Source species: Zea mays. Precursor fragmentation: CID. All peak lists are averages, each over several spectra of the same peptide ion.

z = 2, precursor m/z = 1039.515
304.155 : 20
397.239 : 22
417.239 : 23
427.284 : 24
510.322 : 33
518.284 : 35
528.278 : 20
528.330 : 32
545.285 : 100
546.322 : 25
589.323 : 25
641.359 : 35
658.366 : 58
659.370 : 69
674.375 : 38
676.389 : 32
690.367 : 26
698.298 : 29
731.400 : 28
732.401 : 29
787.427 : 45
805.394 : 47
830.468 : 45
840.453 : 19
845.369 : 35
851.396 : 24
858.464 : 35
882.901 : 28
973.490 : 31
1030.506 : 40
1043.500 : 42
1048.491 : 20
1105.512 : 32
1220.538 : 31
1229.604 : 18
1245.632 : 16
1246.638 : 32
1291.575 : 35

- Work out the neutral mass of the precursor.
  By the relation M = (m/z − 1.00728) × 2, M is 2077.015 Da.

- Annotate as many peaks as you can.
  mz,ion
304.155,y2 +ER
417.239,y3 +I
518.284,y4 +T
589.323,y5 +A
690.367,y6 +T
805.394,y7 +D
1048.491,y9 +GW
1105.512,y10 +G
1220.538,y11 +D
1291.575,y12 +A
882.901,y16^2
427.284,b4
528.330,b5 +T
659.370,b6 +M
787.427,b7 +Q
858.464,b8 +A
973.490,b9 +D
1030.506,b10 +G
510.322,b5-H2O
641.359,b6-H2O
840.453,b8-H2O
830.468,a8

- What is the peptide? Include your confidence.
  {"ISILTMQADGGWDTATIER": "99%"}

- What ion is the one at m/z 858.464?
  m/z 858.464: b8, the first 8 residues (ISILTMQA), charge 1+.

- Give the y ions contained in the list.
  y2, y3, y4, y5, y6, y7, y9, y10, y11, y12 and y16.

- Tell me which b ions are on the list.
  b4, b5, b6, b7, b8, b9 and b10.